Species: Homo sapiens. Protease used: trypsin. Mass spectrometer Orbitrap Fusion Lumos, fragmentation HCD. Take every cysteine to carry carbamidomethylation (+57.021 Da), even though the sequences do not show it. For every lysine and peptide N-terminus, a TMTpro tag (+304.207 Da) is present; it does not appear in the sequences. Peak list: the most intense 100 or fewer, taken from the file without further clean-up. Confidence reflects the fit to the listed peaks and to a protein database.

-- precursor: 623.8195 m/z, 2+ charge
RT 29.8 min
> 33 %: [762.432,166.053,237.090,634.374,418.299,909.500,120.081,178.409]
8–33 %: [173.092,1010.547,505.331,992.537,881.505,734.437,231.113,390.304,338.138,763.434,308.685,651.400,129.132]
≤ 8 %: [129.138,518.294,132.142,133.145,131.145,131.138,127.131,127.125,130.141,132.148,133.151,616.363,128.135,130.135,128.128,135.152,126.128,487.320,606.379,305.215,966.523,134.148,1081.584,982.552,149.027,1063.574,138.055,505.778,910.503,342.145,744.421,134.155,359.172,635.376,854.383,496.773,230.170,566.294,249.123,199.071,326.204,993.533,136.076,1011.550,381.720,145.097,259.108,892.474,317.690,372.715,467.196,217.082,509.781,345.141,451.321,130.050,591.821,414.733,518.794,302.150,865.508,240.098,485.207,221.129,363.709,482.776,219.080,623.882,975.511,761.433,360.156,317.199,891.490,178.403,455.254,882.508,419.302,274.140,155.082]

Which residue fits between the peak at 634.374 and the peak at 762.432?
It works out to 128.058, which fits glutamine (Q) (residue mass 128.059).

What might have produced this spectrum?
ISEQFTAM(ox)
Certainty: very high, 99%
Alternatives: nothing close

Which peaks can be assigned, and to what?
120.081 -> immonium F, 126.128 -> tag reporter, 127.125 -> tag reporter, 127.131 -> tag reporter, 128.128 -> tag reporter, 128.135 -> tag reporter, 129.132 -> tag reporter, 129.138 -> tag reporter, 130.135 -> tag reporter, 130.141 -> tag reporter, 131.138 -> tag reporter, 131.145 -> tag reporter, 132.142 -> tag reporter, 132.148 -> tag reporter, 133.145 -> tag reporter, 133.151 -> tag reporter, 134.148 -> tag reporter, 134.155 -> tag reporter, 135.152 -> tag reporter, 166.053 -> y1, 173.092 -> y2-CH4SO, 199.071 -> internal SE-H2O, 217.082 -> internal SE, 219.080 -> y2-H2O, 221.129 -> internal FT-CO, 231.113 -> internal FT-H2O, 237.090 -> y2, 249.123 -> internal FT, 274.140 -> y3-CH4SO, 305.215 -> intact tag, 338.138 -> y3, 345.141 -> internal SEQ, 390.304 -> a1, 418.299 -> b1, 419.302 -> b1 isotope, 467.196 -> y4-H2O, 485.207 -> y4, 487.320 -> b2-H2O, 505.331 -> b2, 591.821 -> precursor-CH4SO 2+, 606.379 -> a3, 616.363 -> b3-H2O, 634.374 -> b3, 635.376 -> b3 isotope, 734.437 -> a4, 744.421 -> b4-H2O, 762.432 -> b4, 763.434 -> b4 isotope, 881.505 -> a5, 882.508 -> a5 isotope, 891.490 -> b5-H2O, 892.474 -> b5-NH3, 909.500 -> b5, 910.503 -> b5 isotope, 982.552 -> a6, 992.537 -> b6-H2O, 993.533 -> b6-H2O isotope, 1010.547 -> b6, 1011.550 -> b6 isotope, 1063.574 -> b7-H2O, 1081.584 -> b7